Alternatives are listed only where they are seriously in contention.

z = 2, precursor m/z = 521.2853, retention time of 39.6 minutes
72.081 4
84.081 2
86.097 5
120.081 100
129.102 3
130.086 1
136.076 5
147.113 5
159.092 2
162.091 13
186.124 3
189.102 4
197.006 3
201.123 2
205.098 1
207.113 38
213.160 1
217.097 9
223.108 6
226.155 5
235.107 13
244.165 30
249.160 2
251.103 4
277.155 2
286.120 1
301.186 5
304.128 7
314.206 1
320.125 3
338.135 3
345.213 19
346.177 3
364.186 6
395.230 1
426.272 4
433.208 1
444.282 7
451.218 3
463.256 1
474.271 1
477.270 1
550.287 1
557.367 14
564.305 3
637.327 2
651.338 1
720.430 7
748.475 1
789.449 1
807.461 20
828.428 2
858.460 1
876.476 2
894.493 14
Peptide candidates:
1) FSSYLVTPK: 0.99
Mass error: +1.7 ppm
Share of listed intensity explained: 88%
Backbone bonds with an ion: 8 of 8
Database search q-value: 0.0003
From protein: Rhodanese domain-containing protein (SMACR_07393, A0A8S8ZGU9)
Residues: 27-35
Protein's organism: Sordaria macrospora
Precursor neutral mass: 1040.556 Da
What each peak is: 120.081: immonium F, 207.113: a2, 244.165: y2, 807.461: y7, 345.213: y3, 557.367: y5, 894.493: y8, 235.107: b2, 217.097: b2-H2O, 444.282: y4, 720.430: y6, 304.128: b3-H2O, 364.186: SYL internal, 223.108: SY-CO internal, 86.097: immonium L/I, 136.076: immonium Y, 147.113: y1, 226.155: y2-H2O, 72.081: immonium V, 251.103: SY internal, 426.272: y4-H2O, 451.218: SSYL internal, 346.177: SYL-H2O internal, 338.135: SSY internal, 320.125: SSY-H2O internal, 129.102: y1-H2O, 84.081: immonium K-NH3, 876.476: y8-H2O, 201.123: VT internal, 277.155: YL internal, 249.160: YL-CO internal, 789.449: y7-H2O, 395.230: y7-H2O^2, 130.086: y1-NH3, 463.256: SYLV internal, 314.206: LVT internal, 213.160: LV internal, 477.270: YLVT internal

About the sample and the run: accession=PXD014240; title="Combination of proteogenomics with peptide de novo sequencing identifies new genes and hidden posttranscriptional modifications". The sample originates from Sordaria macrospora. The sample: strain: R19027 (wild type); genotype: wild type; genome: PRJNA391581; material: mycelium; time: 7 days; medium: BMM liquid medium; method: trypsin digestion, pH 8. Digest: trypsin.